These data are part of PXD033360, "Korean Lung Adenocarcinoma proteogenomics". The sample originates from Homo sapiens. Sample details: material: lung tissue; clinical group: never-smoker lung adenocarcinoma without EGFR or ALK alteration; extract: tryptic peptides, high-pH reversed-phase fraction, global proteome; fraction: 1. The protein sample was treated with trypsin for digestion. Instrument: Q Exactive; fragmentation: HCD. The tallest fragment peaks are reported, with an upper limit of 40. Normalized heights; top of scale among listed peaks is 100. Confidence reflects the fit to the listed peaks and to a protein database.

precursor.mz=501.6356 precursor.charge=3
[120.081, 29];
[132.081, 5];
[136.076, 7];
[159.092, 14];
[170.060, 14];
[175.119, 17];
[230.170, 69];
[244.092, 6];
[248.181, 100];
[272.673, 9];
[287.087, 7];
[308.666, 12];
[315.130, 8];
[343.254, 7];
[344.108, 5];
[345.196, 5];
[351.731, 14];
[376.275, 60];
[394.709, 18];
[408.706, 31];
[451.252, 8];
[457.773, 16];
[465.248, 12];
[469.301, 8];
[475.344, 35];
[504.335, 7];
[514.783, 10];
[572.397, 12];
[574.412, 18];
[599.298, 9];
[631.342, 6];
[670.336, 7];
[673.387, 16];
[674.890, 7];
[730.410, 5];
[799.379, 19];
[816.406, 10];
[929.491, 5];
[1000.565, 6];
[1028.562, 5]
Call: [TMT6plex]-DRDAEIVVK[TMT6plex] - 99%
PTMs: a TMT 6/10/11-plex tag on the N-terminus and a TMT 6/10/11-plex tag on K9; Chemical formula: C60[13C]8H117N15[15N]2O20; Calculated monoisotopic mass: 1501.8870 Da; Precursor error: -1.3 ppm; Backbone bonds with an ion: 6 of 8; Protein: Receptor tyrosine-protein kinase erbB-3 (ERBB3, P21860); Residues: 169-177; Observed mass: 1501.885 Da; Stretches of unproven order: R2-D3, A4-E5
Peak annotations:
- 230.170: cleaved tag
- 376.275: y1
- 475.344: y2
- 408.706: b5++
- 799.379: b5-NH3
- 574.412: y3
- 308.666: b3++
- 465.248: b6++
- 816.406: b5
- 514.783: b7++
- 599.298: b3-NH3
- 670.336: b4-NH3
- 1000.565: a7
- 929.491: b6
- 345.196: b1
- 1028.562: b7